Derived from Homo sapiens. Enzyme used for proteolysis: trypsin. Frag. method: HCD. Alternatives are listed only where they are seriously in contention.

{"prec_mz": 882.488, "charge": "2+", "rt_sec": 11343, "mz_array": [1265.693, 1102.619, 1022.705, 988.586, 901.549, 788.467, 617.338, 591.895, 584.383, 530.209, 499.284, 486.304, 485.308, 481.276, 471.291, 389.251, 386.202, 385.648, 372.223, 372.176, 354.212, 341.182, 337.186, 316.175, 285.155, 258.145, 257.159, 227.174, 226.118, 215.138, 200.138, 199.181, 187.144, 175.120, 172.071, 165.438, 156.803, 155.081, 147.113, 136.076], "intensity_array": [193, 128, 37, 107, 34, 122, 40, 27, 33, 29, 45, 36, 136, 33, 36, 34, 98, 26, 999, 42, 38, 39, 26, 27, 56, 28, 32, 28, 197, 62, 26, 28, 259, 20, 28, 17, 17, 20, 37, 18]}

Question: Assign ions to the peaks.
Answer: 147.113 -> y1+ | 372.223 -> y3+ | 485.308 -> y4+ | 584.383 -> y5+ | 788.467 -> y7+ | 901.549 -> y8+ | 988.586 -> y9+ | 1102.619 -> y10+ | 1265.693 -> y11+ | 215.138 -> b2+ | 386.202 -> b4+ | 499.284 -> b5+ | 257.159 -> y2-H2O+ | 258.145 -> y2-NH3+ | 354.212 -> y3-H2O+ | 481.276 -> b5-H2O+ | 187.144 -> a2+ | 471.291 -> a5+ | 172.071 -> internal-GN | 226.118 -> internal-PQ | 285.155 -> internal-LGN | 136.076 -> imm Y

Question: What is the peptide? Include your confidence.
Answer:
* TLGNLYNSLGFVIPQK (secure, 99%)

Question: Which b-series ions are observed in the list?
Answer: b2, b4 and b5.